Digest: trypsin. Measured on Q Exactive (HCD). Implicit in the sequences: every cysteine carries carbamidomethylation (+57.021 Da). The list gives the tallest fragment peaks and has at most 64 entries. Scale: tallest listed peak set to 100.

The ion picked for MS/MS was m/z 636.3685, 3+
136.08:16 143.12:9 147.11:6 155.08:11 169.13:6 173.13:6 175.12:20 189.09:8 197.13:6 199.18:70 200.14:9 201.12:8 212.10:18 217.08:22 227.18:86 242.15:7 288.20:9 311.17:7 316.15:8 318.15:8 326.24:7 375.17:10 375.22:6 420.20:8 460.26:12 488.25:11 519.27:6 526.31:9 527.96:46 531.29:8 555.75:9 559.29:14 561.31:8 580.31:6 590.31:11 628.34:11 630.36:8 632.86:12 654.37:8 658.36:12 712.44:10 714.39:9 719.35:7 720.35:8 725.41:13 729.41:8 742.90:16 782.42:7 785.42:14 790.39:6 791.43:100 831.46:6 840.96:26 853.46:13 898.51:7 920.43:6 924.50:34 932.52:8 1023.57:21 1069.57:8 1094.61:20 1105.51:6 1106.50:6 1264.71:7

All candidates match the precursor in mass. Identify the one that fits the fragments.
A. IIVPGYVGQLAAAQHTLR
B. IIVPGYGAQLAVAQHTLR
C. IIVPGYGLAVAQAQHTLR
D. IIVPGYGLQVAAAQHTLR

C

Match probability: 99%
Fragment matches:
y15++	791.43
b2	227.18
a2	199.18
y15+++	527.96
y8	924.50
y16++	840.96
y9	1023.57
y10	1094.61
y1	175.12
immonium Y	136.08
y14++	742.90
int(PGYGLA)	559.29
y6	725.41
y7	853.46
y12++	632.86
int(PG)	155.08
int(PGYGL)	488.25
int(PGYG)	375.17
y2	288.20
y13++	714.39
y4	526.31
int(PGY)	318.15
y5	654.37
precursor-H2O+++	630.36
b3	326.24
int(GLA)	242.15
y12	1264.71
y15-H2O++	782.42
int(VP)	197.13
int(VP-CO)	169.13